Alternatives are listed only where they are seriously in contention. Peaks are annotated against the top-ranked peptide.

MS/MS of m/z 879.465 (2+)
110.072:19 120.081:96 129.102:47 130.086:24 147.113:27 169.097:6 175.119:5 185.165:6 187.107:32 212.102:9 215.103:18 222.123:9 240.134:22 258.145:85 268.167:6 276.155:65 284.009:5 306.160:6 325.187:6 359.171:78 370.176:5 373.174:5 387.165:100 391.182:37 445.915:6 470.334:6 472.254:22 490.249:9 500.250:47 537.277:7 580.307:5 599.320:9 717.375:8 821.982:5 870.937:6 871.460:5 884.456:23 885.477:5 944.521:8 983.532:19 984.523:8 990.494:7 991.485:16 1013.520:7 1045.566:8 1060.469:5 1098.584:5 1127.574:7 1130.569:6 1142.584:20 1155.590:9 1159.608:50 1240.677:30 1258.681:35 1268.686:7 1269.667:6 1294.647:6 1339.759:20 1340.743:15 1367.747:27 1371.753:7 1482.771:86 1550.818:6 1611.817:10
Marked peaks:
| m/z | ion |
|---|---|
| 147.113 | y1 |
| 276.155 | y2 |
| 391.182 | y3 |
| 490.249 | y4 |
| 717.375 | y7 |
| 944.521 | y9 |
| 1045.566 | y10 |
| 1159.608 | y11 |
| 580.307 | y11²⁺ |
| 1258.681 | y12 |
| 1371.753 | y13 |
| 387.165 | b4 |
| 500.250 | b5 |
| 599.320 | b6 |
| 1098.584 | b11 |
| 1155.590 | b12 |
| 1268.686 | b13 |
| 1367.747 | b14 |
| 1482.771 | b15 |
| 1611.817 | b16 |
| 129.102 | y1-H2O |
| 130.086 | y1-NH3 |
| 258.145 | y2-H2O |
| 373.174 | y3-H2O |
| 1142.584 | y11-NH3 |
| 1240.677 | y12-H2O |
| 212.102 | a3 |
| 359.171 | a4 |
| 472.254 | a5 |
| 187.107 | int(VD-CO) |
| 215.103 | int(VD) |
| 120.081 | imm F |
Suggested sequence: (pyro)-QGAFLVNTARGGLVDEK, 99%
Elemental formula: C77H124N22O25 | Share of listed intensity explained: 78% | Protein's organism: Homo sapiens | Order not fixed by the main ion series: Q1-F4, A9-R10

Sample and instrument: Origin (species): Homo sapiens. The protease here was trypsin. The experiment used HCD for fragmentation.